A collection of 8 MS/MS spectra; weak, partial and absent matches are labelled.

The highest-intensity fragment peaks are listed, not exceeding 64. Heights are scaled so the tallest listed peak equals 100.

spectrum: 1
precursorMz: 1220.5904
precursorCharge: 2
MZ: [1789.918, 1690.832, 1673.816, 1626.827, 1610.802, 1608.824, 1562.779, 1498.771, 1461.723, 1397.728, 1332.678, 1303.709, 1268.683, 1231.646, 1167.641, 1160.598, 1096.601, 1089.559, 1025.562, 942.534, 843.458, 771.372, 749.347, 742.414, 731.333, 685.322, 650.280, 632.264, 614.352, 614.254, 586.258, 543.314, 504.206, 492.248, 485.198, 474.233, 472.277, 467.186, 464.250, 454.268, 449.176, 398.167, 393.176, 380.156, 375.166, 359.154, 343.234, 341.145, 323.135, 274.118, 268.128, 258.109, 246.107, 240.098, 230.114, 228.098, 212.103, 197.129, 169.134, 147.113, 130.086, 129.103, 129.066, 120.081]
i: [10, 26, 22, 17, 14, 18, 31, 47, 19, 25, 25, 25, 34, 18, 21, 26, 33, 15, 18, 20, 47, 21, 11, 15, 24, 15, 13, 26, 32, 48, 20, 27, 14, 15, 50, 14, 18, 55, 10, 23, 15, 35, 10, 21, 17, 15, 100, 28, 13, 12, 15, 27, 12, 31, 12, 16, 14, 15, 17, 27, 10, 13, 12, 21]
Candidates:
1. EQTGSFVQTETAAM[Oxidation]VTQAAEPVK isolated at M+1	99%
Chemical formula: C103H167N27O39S
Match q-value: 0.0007
Residues whose order the peaks leave open: E1-Q2, G4-F6, P21-V22
Identified fragments: y3 343.234 | b5-H2O 485.198 | y15-CH4SO 1498.771 | y8 843.458 | b4-H2O 398.167 | y13-CH4SO 1268.683 | y11-CH4SO 1096.601 | y6 614.352 | b2-H2O 240.098 | y15 1562.779 | b3-H2O 341.145 | y5 543.314 | y1 147.113 | b2 258.109 | b6-H2O 632.264 | y16 1690.832 | y11 1160.598 | y13 1332.678 | y14-CH4SO 1397.728 | b7-H2O 731.333 | y4-H2O 454.268 | y16-NH3 1673.816 | y12-CH4SO 1167.641 | F immonium 120.081 | y9 942.534 | y14 1461.723 | y4 472.277 | y10-CH4SO 1025.562 | y12 1231.646 | internal PV-CO 169.134 | y16-CH4SO 1626.827 | internal TGS-H2O 228.098 | y7 742.414 | y10 1089.559 | b3 359.154 | internal PV 197.129 | b6 650.280 | y1-H2O 129.103 | a2 230.114 | internal TGS 246.107 | b7 749.347 | y17 1789.918 | internal TGSF 393.176 | y1-NH3 130.086

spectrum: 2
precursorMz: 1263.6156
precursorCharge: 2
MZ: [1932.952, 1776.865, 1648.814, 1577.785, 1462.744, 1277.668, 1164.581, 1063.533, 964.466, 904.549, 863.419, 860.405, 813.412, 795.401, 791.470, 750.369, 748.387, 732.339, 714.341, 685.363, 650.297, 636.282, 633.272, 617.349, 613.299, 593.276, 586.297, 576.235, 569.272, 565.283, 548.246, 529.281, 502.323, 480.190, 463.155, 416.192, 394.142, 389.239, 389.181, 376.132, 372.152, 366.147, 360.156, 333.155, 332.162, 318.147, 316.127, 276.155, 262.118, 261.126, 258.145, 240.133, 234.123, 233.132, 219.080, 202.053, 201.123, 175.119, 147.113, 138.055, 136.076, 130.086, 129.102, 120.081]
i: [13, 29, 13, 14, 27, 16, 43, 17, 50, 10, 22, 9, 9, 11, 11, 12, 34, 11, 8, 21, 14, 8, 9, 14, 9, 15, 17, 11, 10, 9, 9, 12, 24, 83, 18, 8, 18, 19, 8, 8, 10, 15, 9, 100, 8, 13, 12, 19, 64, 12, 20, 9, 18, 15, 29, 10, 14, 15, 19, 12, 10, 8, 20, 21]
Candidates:
1. NFAM[Oxidation]IGVGAADGQITVTDMDLIEK isolated at M+1	99%
Chemical formula: C108H177N27O38S2
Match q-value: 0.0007
Taxon: Spodoptera frugiperda
Residues whose order the peaks leave open: N1-F2, G8-A9, G12-Q13
Identified fragments: b3 333.155 | b4 480.190 | b2 262.118 | y8 964.466 | y10 1164.581 | y6 748.387 | y17 1776.865 | internal AM[Oxidation] 219.080 | y13 1462.744 | y4 502.323 | y7 863.419 | b7-CH4SO 685.363 | F immonium 120.081 | y1-H2O 129.102 | y2-H2O 258.145 | y2 276.155 | y3 389.239 | y1 147.113 | a2 234.123 | b6-CH4SO 586.297 | y9 1063.533 | y11 1277.668 | internal M[Oxidation]I-CO 233.132 | b5 593.276 | internal FAM[Oxidation] 366.147 | y5 617.349 | internal TV 201.123 | y14 1577.785 | b6 650.297 | y19 1932.952 | y15 1648.814 | internal M[Oxidation]IG 318.147 | internal M[Oxidation]I 261.126 | b3-NH3 316.127 | b7-NH3 732.339 | internal ADGQ 372.152 | internal MDL 360.156 | a5 565.283 | b6-NH3 633.272 | b9-NH3 860.405 | y1-NH3 130.086 | b4-CH4SO 416.192 | internal AM[Oxidation]I 332.162

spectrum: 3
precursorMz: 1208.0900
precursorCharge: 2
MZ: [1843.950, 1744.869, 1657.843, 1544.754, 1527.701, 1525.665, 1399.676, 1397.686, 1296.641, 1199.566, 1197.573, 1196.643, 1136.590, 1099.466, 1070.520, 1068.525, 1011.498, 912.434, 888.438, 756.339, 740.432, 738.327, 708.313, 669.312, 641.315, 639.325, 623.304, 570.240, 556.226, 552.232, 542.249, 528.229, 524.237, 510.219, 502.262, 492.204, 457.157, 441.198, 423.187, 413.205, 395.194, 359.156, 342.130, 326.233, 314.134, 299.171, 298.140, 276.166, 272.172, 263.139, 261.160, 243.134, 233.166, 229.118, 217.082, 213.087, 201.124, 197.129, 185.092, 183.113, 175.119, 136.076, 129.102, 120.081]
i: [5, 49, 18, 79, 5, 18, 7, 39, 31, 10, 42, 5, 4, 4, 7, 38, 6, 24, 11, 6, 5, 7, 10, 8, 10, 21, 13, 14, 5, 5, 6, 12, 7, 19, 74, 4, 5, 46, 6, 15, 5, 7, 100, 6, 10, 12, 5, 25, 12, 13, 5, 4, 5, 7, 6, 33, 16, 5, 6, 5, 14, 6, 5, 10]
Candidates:
1. DLPDEVSIFTVEGVC[Carbamidomethyl]LHPETR isolated at M+2	99%
Chemical formula: C105H165N27O36S
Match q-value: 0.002
Residues whose order the peaks leave open: D1-L2, P3-D4, C15-L16, P18-E19
Identified fragments: internal PDE 342.130 | y13 1544.754 | y4 502.262 | y15 1744.869 | b4 441.198 | y10 1197.573 | y12 1397.686 | y9 1068.525 | internal PD 213.087 | y11 1296.641 | y2 276.166 | y7 912.434 | y5 639.325 | y14 1657.843 | a2 201.124 | a4 413.205 | y1 175.119 | b5 570.240 | internal PDEVS 528.229 | a6 641.315 | F immonium 120.081 | b6 669.312 | b2 229.118 | b7-H2O 738.327 | b7 756.339 | a5 542.249 | internal PD-CO 185.092 | y8 1011.498 | b4-H2O 423.187 | internal IF-CO 233.166 | b5-H2O 552.232 | internal IF 261.160 | y16 1843.950

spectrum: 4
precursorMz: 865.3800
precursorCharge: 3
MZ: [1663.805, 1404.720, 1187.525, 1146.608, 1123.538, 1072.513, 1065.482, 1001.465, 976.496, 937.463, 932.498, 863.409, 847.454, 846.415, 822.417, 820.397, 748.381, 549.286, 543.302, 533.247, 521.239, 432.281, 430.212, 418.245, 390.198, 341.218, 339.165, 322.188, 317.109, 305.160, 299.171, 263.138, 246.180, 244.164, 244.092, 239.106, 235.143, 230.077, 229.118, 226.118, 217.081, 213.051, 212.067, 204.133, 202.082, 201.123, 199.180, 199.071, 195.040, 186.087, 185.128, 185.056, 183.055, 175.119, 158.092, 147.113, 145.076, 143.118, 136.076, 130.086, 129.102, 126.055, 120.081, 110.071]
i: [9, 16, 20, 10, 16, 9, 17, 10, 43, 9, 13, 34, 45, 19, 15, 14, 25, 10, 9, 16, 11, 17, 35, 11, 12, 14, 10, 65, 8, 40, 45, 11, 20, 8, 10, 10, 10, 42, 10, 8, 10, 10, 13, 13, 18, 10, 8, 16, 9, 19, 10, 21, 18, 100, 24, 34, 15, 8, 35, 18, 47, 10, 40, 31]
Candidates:
1. DNSGSNQEHSFN[Deamidated]EGLLDNSDSVVK isolated at M+1	50%
2. DNSGSN[Deamidated]QEHSFNEGLLDNSDSVVK isolated at M+1	30%
3. DNSGSNQ[Deamidated]EHSFNEGLLDNSDSVVK isolated at M+1	10%
Identified fragments for the first candidate: y1-H2O 129.102 | y9 976.496 | b2 230.077 | F immonium 120.081 | y8 863.409 | y1 147.113 | H immonium 110.071 | y7 748.381 | y2 246.180 | y1-NH3 130.086 | a2 202.082 | y4 432.281 | b2-H2O 212.067 | y11 1146.608 | b2-NH3 213.051 | b3 317.109

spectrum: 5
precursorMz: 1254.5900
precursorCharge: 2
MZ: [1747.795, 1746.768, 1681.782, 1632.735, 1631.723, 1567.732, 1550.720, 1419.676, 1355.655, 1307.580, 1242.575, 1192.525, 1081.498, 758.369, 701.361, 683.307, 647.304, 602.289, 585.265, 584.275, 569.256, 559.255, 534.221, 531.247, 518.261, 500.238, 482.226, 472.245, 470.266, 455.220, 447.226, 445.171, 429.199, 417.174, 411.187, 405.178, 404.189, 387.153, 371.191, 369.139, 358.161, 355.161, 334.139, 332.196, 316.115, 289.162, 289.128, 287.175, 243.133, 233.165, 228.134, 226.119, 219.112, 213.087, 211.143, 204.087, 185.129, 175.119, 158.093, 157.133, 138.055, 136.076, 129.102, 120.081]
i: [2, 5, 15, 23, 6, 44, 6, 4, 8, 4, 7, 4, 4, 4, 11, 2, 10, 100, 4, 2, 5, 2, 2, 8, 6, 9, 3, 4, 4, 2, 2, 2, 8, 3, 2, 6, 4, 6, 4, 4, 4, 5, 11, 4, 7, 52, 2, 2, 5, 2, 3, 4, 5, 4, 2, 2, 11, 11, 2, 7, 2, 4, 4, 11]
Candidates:
1. ALEDAFLNPDLNENTM[Oxidation]VPTDGGR isolated at M+3	85%
2. ALEDAFLNPDLN[Deamidated]ENTM[Oxidation]VPTDGGR isolated at M+2	10%
Chemical formula: C105H165N29O40S
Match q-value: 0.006
Residues whose order the peaks leave open: A1-L2, E3-D4, L7-N8, P9-N12, E13-M16, P18-T19
Identified fragments for the first candidate: y6 602.289 | y3 289.162 | y15-CH4SO 1567.732 | y15 13C 1632.735 | y16-CH4SO 1681.782 | F immonium 120.081 | y7 701.361 | b2 185.129 | y1 175.119 | internal DAF 334.139 | b6 647.304 | b5 500.238 | b4 429.199 | y13-CH4SO 1355.655 | a2 157.133 | y12-CH4SO 1242.575 | internal EDA 316.115 | y15 1631.723 | internal AF 219.112 | internal PDLNE 569.256 | internal LE 243.133 | internal PD 213.087 | internal LED 358.161 | y6-NH3 585.265 | internal AFL 332.196 | y4 404.189 | y11 1192.525 | b5-H2O 482.226 | internal LN 228.134 | y1-NH3 158.093 | b4-H2O 411.187 | y6-H2O 584.275 | internal DAFL 447.226

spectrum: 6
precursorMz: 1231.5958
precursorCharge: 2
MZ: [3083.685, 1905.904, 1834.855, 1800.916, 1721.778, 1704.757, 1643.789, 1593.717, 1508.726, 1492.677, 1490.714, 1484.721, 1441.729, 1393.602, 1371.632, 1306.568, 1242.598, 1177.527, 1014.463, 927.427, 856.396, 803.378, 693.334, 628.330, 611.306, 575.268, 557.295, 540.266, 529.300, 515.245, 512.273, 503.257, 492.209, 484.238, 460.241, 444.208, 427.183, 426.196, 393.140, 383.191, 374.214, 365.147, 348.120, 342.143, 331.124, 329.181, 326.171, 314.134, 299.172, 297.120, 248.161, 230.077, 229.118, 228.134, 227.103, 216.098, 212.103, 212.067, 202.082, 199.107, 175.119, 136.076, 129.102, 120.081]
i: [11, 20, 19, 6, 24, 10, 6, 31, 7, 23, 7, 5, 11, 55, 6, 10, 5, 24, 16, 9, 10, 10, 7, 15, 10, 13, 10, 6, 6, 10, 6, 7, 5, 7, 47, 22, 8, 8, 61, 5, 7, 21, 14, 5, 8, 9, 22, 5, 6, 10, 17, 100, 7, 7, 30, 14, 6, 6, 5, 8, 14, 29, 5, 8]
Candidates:
1. LDTNIALQTVSEYSAYW[Trp->Kynurenin]EQAR	90%
Chemical formula: C108H164N28O38
Error: +0.4 ppm
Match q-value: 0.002
Residues whose order the peaks leave open: L1-D2, T3-N4, Q19-A20
Identified fragments: y11 1393.602 | y13 1593.717 | Y immonium 136.076 | y14 1721.778 | y9 1177.527 | y12 1492.677 | b4 444.208 | y16 1905.904 | y15 1834.855 | y8 1014.463 | b6 628.330 | y1 175.119 | internal TN 216.098 | y6 856.396 | b5 557.295 | y10 1306.568 | b6-NH3 611.306 | y14-NH3 1704.757 | y7 927.427 | internal TNI 329.181 | b4-NH3 427.183 | b4-H2O 426.196 | internal DTN 331.124 | y5 693.334 | y4 503.257 | b2 229.118 | y3 374.214 | internal NI 228.134 | a5 529.300 | internal NIA 299.172 | b5-NH3 540.266

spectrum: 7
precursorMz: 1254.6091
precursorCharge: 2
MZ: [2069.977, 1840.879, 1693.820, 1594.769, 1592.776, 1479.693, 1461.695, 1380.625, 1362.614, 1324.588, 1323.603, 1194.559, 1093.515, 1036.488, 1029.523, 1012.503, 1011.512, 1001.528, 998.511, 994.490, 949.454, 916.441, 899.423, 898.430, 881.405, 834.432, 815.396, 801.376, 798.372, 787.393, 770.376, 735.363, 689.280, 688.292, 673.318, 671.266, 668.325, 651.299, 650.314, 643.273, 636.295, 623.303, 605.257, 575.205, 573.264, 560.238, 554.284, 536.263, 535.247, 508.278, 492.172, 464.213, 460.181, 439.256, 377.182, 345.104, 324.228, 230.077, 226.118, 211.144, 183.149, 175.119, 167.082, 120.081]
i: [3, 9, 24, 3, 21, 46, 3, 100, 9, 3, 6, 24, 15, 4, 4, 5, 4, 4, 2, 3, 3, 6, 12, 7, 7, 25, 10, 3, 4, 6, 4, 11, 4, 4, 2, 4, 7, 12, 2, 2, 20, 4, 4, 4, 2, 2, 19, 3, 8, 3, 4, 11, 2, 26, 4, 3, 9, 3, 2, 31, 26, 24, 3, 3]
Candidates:
1. PLLDDNFTLVGETGSDVVTASSDR	99%
Chemical formula: C106H170N28O42
Error: +0.4 ppm
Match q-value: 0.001
Residues whose order the peaks leave open: P1-L2, S22-D23
Identified fragments: y14 1380.625 | y15 1479.693 | b2 211.144 | b4 439.256 | a2 183.149 | y8 834.432 | y12 1194.559 | y17 1693.820 | y1 175.119 | y16 1592.776 | y6 636.295 | b5 554.284 | y11 1093.515 | b8-NH3 899.423 | b6-NH3 651.299 | y7 735.363 | y4 464.213 | b7 815.396 | b3 324.228 | y14-H2O 1362.614 | y18 1840.879 | y5 535.247 | b6 668.325 | b8-H2O 898.430 | y13 1323.603 | b8 916.441 | a7 787.393 | b9-NH3 1012.503 | b9 1029.523 | b7-NH3 798.372 | b9-H2O 1011.512 | y10 1036.488 | y3 377.182 | internal DDNF 492.172 | a9 1001.528 | y9 949.454 | internal DDN 345.104 | F immonium 120.081 | internal DN 230.077 | y20 2069.977 | b6-H2O 650.314

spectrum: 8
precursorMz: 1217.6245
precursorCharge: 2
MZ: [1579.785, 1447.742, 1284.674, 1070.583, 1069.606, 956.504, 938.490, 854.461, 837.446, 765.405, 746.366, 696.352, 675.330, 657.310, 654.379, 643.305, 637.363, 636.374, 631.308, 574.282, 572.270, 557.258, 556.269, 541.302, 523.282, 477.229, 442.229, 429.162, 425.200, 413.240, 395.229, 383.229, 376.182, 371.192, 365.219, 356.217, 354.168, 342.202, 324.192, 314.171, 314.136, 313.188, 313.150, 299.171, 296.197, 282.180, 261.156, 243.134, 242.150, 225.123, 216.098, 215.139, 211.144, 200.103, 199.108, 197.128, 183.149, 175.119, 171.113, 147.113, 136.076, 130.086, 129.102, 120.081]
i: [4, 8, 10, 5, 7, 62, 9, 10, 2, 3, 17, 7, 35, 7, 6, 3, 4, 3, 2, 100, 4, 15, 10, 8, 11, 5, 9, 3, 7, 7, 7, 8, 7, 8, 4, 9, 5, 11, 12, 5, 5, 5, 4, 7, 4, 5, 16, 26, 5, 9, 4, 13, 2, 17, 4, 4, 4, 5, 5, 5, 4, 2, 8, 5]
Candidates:
1. ELVAQLEAMYSQLPLATPTDNK isolated at M+2	99%
Chemical formula: C107H174N26O36S
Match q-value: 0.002
Taxon: Spodoptera frugiperda
Residues whose order the peaks leave open: E1-L2, E7-A8, S11-L13, P14-L15
Identified fragments: y5 574.282 | y9 956.504 | y6 675.330 | b2 243.134 | y7 746.366 | internal AQ 200.103 | y2 261.156 | y5-NH3 557.258 | a2 215.139 | b3-H2O 324.192 | b5-H2O 523.282 | b3 342.202 | y12 1284.674 | b8 854.461 | y5-H2O 556.269 | y9-H2O 938.490 | internal AQLE 442.229 | b2-H2O 225.123 | y13 1447.742 | y1-H2O 129.102 | b5 541.302 | internal PLAT 383.229 | internal QLE 371.192 | y3 376.182 | internal VAQ 299.171 | b4 413.240 | b4-H2O 395.229 | b6 654.379 | internal QL 242.150 | internal PLA 282.180 | internal VA 171.113 | internal LEA 314.171 | y1 147.113 | internal PTD 314.136 | y4 477.229 | internal AQL 313.188 | internal TP 199.108 | internal SQ 216.098 | Y immonium 136.076 | internal LP-CO 183.149 | b6-H2O 636.374 | y1-NH3 130.086 | internal LP 211.144

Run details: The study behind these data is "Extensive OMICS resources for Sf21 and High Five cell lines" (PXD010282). Species listed for the study: Spodoptera frugiperda and Trichoplusia ni. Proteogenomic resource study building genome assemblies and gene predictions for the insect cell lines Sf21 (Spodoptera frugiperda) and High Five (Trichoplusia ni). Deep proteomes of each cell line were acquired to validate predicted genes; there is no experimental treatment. Cell pellets lysed by sonication in RapiGest, reduced/alkylated, TCA precipitated, LysC/trypsin digested, HLB desalted, offline high-pH RP fractionation into 10 pooled fractions; nanoLC-MS/MS DDA HCD on Orbitrap Fusion Lumos. Enzyme used for proteolysis: trypsin. Peaks come from MaxQuant's processed lists, in which most multiply charged fragments are given as 1+.